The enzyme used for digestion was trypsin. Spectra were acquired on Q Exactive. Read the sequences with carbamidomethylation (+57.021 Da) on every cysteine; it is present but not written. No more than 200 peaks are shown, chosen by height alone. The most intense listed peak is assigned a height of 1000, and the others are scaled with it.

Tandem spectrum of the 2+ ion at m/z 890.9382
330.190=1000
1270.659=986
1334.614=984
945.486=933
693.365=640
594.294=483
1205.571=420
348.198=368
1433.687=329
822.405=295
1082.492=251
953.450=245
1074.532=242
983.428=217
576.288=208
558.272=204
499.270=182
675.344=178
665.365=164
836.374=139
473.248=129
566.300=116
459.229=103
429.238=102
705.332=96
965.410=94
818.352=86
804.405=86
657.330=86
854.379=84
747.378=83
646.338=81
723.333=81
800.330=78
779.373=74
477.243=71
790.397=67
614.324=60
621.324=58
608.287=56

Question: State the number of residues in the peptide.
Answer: Residues: 15.

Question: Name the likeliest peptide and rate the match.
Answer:
1. FSLVEMEPTTFFVPH	99%

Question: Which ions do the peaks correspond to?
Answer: 499.270 = y4; 646.338 = y5; 747.378 = y6; 945.486 = y8; 473.248 = y8++; 1074.532 = y9; 1205.571 = y10; 1334.614 = y11; 1433.687 = y12; 348.198 = b3; 429.238 = SLVE internal; 594.294 = PTTFF internal; 693.365 = PTTFFV internal

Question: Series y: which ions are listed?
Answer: y4, y5, y6, y8, y9, y10, y11 and y12.

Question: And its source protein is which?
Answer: Vicilin-like seed storage protein At3g22640 (PAP85, Q9LUJ7), residues 104 to 118 (shared; other genes: 2).

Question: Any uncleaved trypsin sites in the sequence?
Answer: None were missed.

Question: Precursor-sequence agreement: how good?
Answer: Taking 890.9344 as the calculated m/z, the error equals +4.3 ppm.